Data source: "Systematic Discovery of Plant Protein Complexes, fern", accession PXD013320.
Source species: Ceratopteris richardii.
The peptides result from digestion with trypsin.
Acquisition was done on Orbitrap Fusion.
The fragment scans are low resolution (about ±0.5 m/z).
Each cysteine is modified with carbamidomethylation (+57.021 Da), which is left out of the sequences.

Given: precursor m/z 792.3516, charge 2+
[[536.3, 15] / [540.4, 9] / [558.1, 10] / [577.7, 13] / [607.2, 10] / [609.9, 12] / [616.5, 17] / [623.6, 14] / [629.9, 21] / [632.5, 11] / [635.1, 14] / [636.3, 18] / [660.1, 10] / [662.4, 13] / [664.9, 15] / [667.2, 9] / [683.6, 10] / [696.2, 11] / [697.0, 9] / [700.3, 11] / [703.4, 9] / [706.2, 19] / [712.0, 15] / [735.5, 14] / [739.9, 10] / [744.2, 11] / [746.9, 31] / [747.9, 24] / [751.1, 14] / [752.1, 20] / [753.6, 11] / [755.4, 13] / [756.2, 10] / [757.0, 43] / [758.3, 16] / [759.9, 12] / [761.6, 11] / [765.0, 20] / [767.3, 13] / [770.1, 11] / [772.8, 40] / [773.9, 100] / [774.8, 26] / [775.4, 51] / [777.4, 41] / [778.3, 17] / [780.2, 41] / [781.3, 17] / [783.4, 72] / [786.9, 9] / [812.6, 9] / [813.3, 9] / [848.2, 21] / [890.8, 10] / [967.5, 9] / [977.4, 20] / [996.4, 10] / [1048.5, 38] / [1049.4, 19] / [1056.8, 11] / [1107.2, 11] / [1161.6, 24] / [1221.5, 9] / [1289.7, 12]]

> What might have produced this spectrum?
* M(+15.99)M(+15.99)QIAEAAEDVESK (99%)

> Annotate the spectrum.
[(706.2, "y6"), (777.4, "y7"), (977.4, "y9"), (1048.5, "y10"), (1161.6, "y11"), (1289.7, "y12"), (536.3, "b4"), (607.2, "b5"), (1221.5, "b11"), (783.4, "precursor-H2O^2"), (778.3, "y7+i"), (1049.4, "y10+i")]

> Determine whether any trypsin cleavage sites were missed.
No missed cleavages.